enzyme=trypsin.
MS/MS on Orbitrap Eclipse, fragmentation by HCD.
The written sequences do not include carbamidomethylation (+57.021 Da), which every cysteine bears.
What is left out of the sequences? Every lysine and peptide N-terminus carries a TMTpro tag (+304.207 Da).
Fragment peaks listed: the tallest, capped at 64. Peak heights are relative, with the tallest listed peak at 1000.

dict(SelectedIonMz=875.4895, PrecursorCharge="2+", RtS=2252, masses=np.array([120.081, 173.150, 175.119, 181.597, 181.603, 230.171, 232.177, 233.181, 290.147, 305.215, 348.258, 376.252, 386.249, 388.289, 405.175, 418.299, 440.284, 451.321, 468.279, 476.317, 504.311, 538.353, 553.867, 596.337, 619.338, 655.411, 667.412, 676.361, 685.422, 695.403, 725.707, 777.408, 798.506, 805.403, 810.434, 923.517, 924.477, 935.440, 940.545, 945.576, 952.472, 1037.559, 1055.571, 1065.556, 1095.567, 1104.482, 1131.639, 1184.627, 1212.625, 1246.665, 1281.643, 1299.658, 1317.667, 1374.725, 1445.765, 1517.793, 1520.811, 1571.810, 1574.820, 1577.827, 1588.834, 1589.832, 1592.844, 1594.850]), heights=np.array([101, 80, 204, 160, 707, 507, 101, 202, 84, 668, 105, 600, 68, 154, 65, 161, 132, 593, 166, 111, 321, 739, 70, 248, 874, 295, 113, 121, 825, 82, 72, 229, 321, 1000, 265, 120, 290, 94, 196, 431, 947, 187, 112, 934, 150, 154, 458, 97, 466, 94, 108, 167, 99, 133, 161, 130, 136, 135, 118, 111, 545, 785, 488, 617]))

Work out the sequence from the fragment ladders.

Precursor m/z 875.4895 at 2+ works out to 1748.964 Da neutral mass.

y ladder from the C-terminus, baseline water + proton = 19.018:
y1 451.321: +432.303 = K(+304.21)
y2 538.353: +87.032 = S
y3 685.422: +147.069 = F
y4 798.506: +113.084 = L/I
y5 945.576: +147.070 = F
y(n) 1131.639: +186.063 = a gap consistent with W, or A + D, or E + G
y(n) 1246.665: +115.026 = D
y(n) 1374.725: +128.060 = Q
What is left from the last y ion to MH+: 375.25 = A with the terminal +304.21

b series (read from the N-terminus; start 1.007, a proton):
b1 376.252: +375.245 = A with the terminal +304.21
b2 504.311: +128.059 = Q
b3 619.338: +115.027 = D
b4 676.361: +57.023 = G
b5 805.403: +129.042 = E
b6 952.472: +147.069 = F
b7 1065.556: +113.084 = L/I
b8 1212.625: +147.069 = F
b9 1299.658: +87.033 = S
What is left from the last b ion to MH+ less water: 432.30 = K(+304.21)

Assigned peptide AQDGEFIFSK, theoretical mass 1748.959 Da. Note that the steps do not separate L from I.

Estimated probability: 99%
Marked peaks:
m/z 120.081: F immonium
m/z 305.215: intact tag
m/z 348.258: a1
m/z 376.252: b1
m/z 451.321: y1
m/z 476.317: a2
m/z 504.311: b2
m/z 538.353: y2
m/z 619.338: b3
m/z 667.412: y3-H2O
m/z 676.361: b4
m/z 685.422: y3
m/z 777.408: a5
m/z 798.506: y4
m/z 805.403: b5
m/z 924.477: a6
m/z 935.440: b6-NH3
m/z 945.576: y5
m/z 952.472: b6
m/z 1037.559: a7
m/z 1065.556: b7
m/z 1131.639: y7
m/z 1184.627: a8
m/z 1212.625: b8
m/z 1246.665: y8
m/z 1281.643: b9-H2O
m/z 1299.658: b9
m/z 1374.725: y9